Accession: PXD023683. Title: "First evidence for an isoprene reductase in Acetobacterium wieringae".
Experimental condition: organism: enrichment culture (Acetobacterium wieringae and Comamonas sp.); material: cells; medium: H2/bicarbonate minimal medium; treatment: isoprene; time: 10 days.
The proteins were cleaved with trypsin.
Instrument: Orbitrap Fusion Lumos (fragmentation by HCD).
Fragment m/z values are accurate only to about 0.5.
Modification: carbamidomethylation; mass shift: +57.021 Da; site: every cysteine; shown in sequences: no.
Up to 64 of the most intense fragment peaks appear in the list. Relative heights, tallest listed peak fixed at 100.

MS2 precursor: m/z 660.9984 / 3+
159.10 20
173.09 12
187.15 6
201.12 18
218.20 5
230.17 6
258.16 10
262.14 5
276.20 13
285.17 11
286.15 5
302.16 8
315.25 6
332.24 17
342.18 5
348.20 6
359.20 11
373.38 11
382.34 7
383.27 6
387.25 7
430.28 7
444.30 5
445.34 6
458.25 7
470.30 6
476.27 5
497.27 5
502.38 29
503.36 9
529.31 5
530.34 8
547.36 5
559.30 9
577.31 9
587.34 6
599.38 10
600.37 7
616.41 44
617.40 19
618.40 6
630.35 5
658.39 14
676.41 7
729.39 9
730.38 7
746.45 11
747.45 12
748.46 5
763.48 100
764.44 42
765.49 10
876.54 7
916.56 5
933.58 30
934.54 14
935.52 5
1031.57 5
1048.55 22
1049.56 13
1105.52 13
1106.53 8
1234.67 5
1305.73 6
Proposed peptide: AEFQTVAWDGIFNGLNAK
Reliability: 99%
Mods: none
Elemental formula: C91H133N23O27
Calculated monoisotopic mass: 1979.9741 Da
Error: -0.4 ppm
Explained intensity: 69%
Cleavages seen: 13 of 17
Neutral mass: 1979.973 Da
Order not fixed by the main ion series: A1-E2, W8-G10, A17-K18
Assignments:
763.48	y7+
616.41	y6+
764.44	y7+ iso1
933.58	y9+ or b8+
502.38	y5+
1048.55	b9+ or y10+
159.10	imm W
617.40	y6+ iso1
201.12	b2+
332.24	y3+
658.39	b6-H2O+
1105.52	b10+
747.45	b7+
173.09	a2+
746.45	y7-NH3+
599.38	y6-NH3+
577.31	b5+
729.39	b7-H2O+
503.36	y5+ iso1
559.30	b5-H2O+
1106.53	b10+ iso1
676.41	b6+
876.54	y8+
382.34	y7++
445.34	y4+
315.25	y3-NH3+
348.20	b3+
1305.73	y12+
1234.67	y11+
476.27	b4+
218.20	y2+
748.46	b7+ iso1